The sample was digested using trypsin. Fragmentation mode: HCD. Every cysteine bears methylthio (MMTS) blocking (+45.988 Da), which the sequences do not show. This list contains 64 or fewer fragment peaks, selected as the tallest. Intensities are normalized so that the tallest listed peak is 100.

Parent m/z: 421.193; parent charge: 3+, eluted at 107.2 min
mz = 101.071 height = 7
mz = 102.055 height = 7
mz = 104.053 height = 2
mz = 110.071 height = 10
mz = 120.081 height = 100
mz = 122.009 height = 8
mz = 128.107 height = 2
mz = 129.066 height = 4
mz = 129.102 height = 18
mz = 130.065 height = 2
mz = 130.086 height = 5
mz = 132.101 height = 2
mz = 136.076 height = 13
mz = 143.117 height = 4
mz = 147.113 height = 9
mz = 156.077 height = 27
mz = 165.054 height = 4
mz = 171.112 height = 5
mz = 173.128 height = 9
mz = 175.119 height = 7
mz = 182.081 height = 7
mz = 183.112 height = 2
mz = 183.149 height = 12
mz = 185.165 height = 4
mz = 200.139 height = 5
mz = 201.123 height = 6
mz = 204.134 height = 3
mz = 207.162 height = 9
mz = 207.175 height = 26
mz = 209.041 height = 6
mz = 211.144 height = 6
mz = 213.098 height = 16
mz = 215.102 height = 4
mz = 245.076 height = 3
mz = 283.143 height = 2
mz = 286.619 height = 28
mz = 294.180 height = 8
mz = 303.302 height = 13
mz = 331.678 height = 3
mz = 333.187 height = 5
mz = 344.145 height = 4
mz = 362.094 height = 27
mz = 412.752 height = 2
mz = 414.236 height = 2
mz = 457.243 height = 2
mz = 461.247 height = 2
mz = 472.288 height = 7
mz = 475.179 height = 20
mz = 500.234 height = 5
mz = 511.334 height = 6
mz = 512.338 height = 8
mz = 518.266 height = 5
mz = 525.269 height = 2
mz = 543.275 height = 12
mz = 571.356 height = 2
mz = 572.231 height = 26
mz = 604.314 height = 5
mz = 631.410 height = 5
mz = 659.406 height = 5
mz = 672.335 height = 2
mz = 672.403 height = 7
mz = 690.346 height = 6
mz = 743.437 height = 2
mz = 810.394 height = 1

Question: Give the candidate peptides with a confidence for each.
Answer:
1. AKVDEFPLCGH (confident, 99%)

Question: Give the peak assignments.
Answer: y1 = 156.077 | y2 = 213.098 | y3 = 362.094 | y4 = 475.179 | y5 = 572.231 | y5++ = 286.619 | b2 = 200.139 | b4 = 414.236 | b5 = 543.275 | b6 = 690.346 | b2-NH3 = 183.112 | b5-H2O = 525.269 | b6-H2O = 672.335 | internal-PL-CO = 183.149 | internal-PL = 211.144 | internal-VD = 215.102 | internal-DE = 245.076 | internal-VDE = 344.145 | immonium E = 102.055 | immonium H = 110.071 | immonium F = 120.081

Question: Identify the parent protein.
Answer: Large ribosomal subunit protein uL16-like (Rpl10l, P86048), residues 41 to 51 (shared; other genes: 3).

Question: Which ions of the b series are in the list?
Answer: b2, b4, b5 and b6.

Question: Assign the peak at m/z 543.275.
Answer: m/z 543.275: b5, the first 5 residues (AKVDE), charge 1+.

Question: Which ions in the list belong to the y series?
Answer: y1, y2, y3, y4 and y5.